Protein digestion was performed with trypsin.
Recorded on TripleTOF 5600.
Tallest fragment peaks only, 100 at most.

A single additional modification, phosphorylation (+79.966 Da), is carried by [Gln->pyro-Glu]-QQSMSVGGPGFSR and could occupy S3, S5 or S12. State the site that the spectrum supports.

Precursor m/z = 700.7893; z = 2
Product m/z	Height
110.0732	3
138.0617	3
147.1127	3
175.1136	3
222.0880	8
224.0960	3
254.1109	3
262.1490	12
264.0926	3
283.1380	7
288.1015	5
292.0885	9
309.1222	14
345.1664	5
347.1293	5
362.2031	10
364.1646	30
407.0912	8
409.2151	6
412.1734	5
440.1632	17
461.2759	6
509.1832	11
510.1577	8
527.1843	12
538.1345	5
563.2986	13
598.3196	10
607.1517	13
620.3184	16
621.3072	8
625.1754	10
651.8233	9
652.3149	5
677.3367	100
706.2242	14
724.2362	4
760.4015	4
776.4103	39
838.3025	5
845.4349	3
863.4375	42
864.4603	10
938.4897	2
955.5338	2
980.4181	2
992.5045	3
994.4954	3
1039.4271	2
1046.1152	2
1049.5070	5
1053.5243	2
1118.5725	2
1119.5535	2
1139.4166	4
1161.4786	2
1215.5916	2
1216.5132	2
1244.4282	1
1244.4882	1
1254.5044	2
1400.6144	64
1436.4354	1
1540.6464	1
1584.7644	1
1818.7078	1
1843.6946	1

It is S3, and not S5, that fits b3 at 407.0912, b4 at 538.1345 and y9 at 863.4375. When tested against y7 at 677.3367, y8 at 776.4103 and y9 at 863.4375, the placement at S3 holds and the placement at S12 does not. Result: site S3, [Gln->pyro-Glu]-QQS[Phospho]MSVGGPGFSR.

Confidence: 99%
Marked peaks:
- 262.15: y2
- 409.22: y3
- 563.30: y5
- 620.32: y6
- 677.34: y7
- 776.41: y8
- 863.44: y9
- 994.50: y10
- 1161.48: y11
- 407.09: b3
- 538.13: b4
- 625.18: b5
- 724.24: b6
- 1139.42: b11
- 845.43: y9-H2O
- 222.09: b2-H2O
- 309.12: b3-H3PO4
- 440.16: b4-H3PO4
- 527.18: b5-H3PO4
- 607.15: b5-H2O
- 706.22: b6-H2O